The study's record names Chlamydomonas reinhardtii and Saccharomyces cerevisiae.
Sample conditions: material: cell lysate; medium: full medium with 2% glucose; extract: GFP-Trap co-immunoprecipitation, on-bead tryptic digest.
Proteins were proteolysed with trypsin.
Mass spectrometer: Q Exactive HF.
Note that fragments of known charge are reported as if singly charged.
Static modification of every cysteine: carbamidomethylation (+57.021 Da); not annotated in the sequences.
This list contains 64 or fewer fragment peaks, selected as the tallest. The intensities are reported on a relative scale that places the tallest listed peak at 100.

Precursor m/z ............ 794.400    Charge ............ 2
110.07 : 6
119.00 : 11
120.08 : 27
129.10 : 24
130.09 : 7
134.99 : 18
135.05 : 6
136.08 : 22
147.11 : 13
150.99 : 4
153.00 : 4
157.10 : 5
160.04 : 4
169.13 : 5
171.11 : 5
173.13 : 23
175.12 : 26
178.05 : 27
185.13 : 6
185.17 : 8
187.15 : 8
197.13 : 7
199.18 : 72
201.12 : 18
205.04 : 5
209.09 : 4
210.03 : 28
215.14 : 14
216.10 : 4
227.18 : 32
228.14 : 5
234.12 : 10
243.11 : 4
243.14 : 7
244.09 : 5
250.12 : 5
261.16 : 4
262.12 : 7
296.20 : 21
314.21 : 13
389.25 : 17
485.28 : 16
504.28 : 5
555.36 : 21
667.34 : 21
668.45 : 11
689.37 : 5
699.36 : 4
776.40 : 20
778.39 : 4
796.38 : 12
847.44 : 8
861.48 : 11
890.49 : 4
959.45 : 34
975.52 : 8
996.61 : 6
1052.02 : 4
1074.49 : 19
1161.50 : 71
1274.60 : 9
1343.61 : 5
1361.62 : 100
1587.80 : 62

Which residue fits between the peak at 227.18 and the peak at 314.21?
That is a gap of 87.03, so it matches serine (S) (residue mass 87.03).

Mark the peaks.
[(175.12, "y1"), (389.25, "y3"), (504.28, "y4"), (667.34, "y5"), (796.38, "y6"), (959.45, "y7"), (1074.49, "y8"), (1161.50, "y9"), (1274.60, "y10"), (1361.62, "y11"), (227.18, "b2"), (314.21, "b3"), (1343.61, "y11-18"), (296.20, "b3-18"), (199.18, "a2"), (1587.80, "prec"), (173.13, "internal IS-28"), (187.15, "internal IT-28"), (197.13, "internal IT-18"), (201.12, "internal IS"), (215.14, "internal IT"), (136.08, "imm. Y")]

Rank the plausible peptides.
IISLSDYEYDITR
Match confidence: secure

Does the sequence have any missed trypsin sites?
Missed sites: 0.